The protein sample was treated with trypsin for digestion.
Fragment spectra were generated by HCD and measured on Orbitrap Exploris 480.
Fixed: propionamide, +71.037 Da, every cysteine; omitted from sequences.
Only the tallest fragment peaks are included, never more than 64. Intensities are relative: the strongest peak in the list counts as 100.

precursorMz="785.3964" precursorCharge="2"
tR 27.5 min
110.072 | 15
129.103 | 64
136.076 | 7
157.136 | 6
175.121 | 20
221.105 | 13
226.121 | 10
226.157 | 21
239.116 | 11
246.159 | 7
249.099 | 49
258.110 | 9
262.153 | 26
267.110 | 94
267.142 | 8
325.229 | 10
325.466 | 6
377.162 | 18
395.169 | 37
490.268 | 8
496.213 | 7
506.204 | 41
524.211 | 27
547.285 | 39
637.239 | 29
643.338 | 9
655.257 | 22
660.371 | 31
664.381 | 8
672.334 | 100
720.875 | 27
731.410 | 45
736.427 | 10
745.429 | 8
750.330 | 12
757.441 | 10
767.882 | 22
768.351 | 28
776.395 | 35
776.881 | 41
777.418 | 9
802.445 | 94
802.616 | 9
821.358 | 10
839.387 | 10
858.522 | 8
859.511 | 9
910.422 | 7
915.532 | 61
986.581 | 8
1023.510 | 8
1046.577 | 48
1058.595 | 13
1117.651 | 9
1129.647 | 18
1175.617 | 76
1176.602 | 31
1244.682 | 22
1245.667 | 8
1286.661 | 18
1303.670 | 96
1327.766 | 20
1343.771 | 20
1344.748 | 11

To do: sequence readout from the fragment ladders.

The precursor appears at m/z 785.3964 with charge 2+; its neutral mass is 1568.778 Da.

y ions read from the C-terminal end; the starting point is water plus a proton (19.018):
y1 175.121: +156.103 = R
y2 262.153: +87.032 = S
y4 490.268: +228.115 = a gap consistent with D + L/I, or E + V
y5 547.285: +57.017 = G
y6 660.371: +113.086 = L/I
y7 731.410: +71.039 = A
y8 802.445: +71.035 = A
y9 915.532: +113.087 = L/I
y10 1046.577: +131.045 = M
y11 1175.617: +129.040 = E
y12 1303.670: +128.053 = Q
Last y ion to MH+: 266.12 = a gap consistent with E + H

From a start of one proton (1.007), the b ions read from the N-terminal end:
b2 267.110: +266.103 = a gap consistent with E + H
b3 395.169: +128.059 = Q
b4 524.211: +129.042 = E
b5 655.257: +131.046 = M
b6 768.351: +113.094 = L/I
b7 839.387: +71.036 = A
b8 910.422: +71.035 = A
b9 1023.510: +113.088 = L/I

So far the sequence reads (266.103 Da)QEMLAALG(228.115 Da)SR, with masses in place of the unread parts. Each L may be isoleucine.

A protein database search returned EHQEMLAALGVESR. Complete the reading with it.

266.103: EH, 266.102 by calculation
228.115: VE, 228.111 by calculation
Whole peptide: calculated 1568.762 Da, measured 1568.778.

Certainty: 99%
Annotation: 110.072 H immonium; 175.121 y1; 239.116 a2; 249.099 b2-H2O; 258.110 QE internal; 262.153 y2; 267.110 b2; 377.162 b3-H2O; 395.169 b3; 490.268 y4; 506.204 b4-H2O; 524.211 b4; 547.285 y5; 637.239 b5-H2O; 643.338 y6-NH3; 655.257 b5; 660.371 y6; 720.875 y13^2; 731.410 y7; 750.330 b6-H2O; 768.351 b6; 776.395 parent-H2O^2; 776.881 parent-NH3^2; 802.445 y8; 821.358 b7-H2O; 839.387 b7; 910.422 b8; 915.532 y9; 1023.510 b9; 1046.577 y10; 1175.617 y11; 1286.661 y12-NH3; 1303.670 y12